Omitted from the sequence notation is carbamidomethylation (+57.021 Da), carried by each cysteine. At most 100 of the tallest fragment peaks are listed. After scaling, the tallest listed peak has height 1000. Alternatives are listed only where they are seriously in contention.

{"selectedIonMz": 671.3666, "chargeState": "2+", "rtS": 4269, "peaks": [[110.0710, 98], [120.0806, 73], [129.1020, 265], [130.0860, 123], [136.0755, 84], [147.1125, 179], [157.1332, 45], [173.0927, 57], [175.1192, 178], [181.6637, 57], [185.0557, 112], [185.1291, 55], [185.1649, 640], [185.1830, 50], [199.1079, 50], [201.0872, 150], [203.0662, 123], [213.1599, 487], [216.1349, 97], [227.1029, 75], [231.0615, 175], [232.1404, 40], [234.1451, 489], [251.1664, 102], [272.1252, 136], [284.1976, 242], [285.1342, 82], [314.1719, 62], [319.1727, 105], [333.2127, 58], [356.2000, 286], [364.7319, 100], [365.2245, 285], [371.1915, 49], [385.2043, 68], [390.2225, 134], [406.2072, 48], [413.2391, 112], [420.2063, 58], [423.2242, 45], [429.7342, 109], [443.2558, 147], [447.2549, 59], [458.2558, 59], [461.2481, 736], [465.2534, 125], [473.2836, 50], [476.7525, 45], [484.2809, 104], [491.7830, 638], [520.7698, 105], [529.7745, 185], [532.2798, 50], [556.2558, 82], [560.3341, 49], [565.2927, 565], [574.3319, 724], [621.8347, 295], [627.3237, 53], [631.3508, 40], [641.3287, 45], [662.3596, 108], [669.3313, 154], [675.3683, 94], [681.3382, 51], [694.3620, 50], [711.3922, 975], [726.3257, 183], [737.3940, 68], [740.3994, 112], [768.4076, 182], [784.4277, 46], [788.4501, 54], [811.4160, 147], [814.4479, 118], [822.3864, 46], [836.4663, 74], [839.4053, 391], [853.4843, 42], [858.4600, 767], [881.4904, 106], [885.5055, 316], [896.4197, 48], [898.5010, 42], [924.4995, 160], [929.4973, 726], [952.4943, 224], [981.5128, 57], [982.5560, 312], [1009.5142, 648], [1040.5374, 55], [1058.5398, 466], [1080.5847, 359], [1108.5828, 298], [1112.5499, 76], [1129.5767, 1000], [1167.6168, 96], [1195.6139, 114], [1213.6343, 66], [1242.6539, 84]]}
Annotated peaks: 175.1192 is y1 | 232.1404 is y2 | 319.1727 is y3 | 461.2481 is y5 | 574.3319 is y6 | 711.3922 is y7 | 356.2000 is y7 2+ | 858.4600 is y8 | 429.7342 is y8 2+ | 929.4973 is y9 | 465.2534 is y9 2+ | 1058.5398 is y10 | 529.7745 is y10 2+ | 1129.5767 is y11 | 565.2927 is y11 2+ | 1242.6539 is y12 | 621.8347 is y12 2+ | 213.1599 is b2 | 284.1976 is b3 | 413.2391 is b4 | 484.2809 is b5 | 631.3508 is b6 | 768.4076 is b7 | 881.4904 is b8 | 1167.6168 is b12 | 694.3620 is y7-NH3 | 1040.5374 is y10-H2O | 520.7698 is y10-H2O 2+ | 1112.5499 is y11-NH3 | 185.1649 is a2 | 662.3596 is precursor-H2O 2+ | 157.1332 is int LA-CO | 173.0927 is int AE-CO | 185.1291 is int LA | 201.0872 is int AE | 272.1252 is int AEA | 285.1342 is int FH | 314.1719 is int LAE | 110.0710 is immonium H | 120.0806 is immonium F
Sequence: VLAEAFHIAASGR, secure
Modifications: none; Calculated mass: 1340.7201 Da; Matched intensity: 56%; Backbone bonds with an ion: 11 of 12; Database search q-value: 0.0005; Protein's organism: Mycobacterium tuberculosis; Measured neutral mass: 1340.719 Da

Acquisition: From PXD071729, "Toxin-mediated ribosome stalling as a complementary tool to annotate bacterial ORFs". The specimen is from Mycobacterium tuberculosis H37Rv. The digestion used trypsin. Note that the instrument was Orbitrap Eclipse.